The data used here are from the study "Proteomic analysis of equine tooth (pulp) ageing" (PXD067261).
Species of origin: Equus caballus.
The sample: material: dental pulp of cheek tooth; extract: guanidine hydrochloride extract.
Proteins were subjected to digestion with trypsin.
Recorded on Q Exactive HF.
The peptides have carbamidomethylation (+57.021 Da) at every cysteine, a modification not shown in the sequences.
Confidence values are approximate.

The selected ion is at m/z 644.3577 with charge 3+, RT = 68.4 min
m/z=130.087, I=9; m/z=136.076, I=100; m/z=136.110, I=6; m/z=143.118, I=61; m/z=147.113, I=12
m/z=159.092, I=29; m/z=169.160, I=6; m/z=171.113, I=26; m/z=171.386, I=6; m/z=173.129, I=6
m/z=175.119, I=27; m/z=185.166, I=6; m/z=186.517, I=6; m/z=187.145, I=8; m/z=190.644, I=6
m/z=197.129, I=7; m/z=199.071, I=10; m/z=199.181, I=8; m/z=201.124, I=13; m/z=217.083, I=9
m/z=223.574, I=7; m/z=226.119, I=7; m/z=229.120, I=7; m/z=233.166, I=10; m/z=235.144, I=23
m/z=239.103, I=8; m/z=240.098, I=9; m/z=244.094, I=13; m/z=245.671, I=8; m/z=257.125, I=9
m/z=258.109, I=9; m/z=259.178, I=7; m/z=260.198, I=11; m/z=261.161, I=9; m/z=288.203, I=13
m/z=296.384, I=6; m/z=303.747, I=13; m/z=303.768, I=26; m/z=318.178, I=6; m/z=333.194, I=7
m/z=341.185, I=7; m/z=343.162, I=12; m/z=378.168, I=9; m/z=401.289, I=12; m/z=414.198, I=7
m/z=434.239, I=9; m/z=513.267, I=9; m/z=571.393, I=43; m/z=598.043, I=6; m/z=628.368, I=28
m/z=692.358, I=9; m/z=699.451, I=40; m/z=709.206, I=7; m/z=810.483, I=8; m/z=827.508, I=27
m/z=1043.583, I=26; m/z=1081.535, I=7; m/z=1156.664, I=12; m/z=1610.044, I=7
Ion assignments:
- imm(Y), 136.08
- a(2), 143.12
- b(2), 171.11
- int. LS-CO, 173.13
- y(1), 175.12
- int. SE-H2O, 199.07
- int. LS, 201.12
- int. SE, 217.08
- int. EQ-H2O, 240.10
- int. QD, 244.09
- int. QQ, 257.13
- int. EQ, 258.11
- y(2), 288.20
- int. QDV, 343.16
- int. DVY, 378.17
- y(3), 401.29
- b(4), 414.20
- b(5), 513.27
- y(5), 571.39
- y(11)(2+), 628.37
- y(6), 699.45
- y(7)-NH3, 810.48
- y(7), 827.51
- y(9), 1043.58
- y(10), 1156.66
Shortlist: {"GIQDVYVLSEQQGLLLR": "confident"}
Mods: none | Chemical formula: C86H143N23O27 | Intensity explained: 63% | Cleavages seen: 12 of 16 | Protein match: Major vault protein (MVP, F6Q698) | Observed mass: 1930.051 Da | Residues the ladder does not order: G1-I2, Q3-D4, S9-E10, G13-L14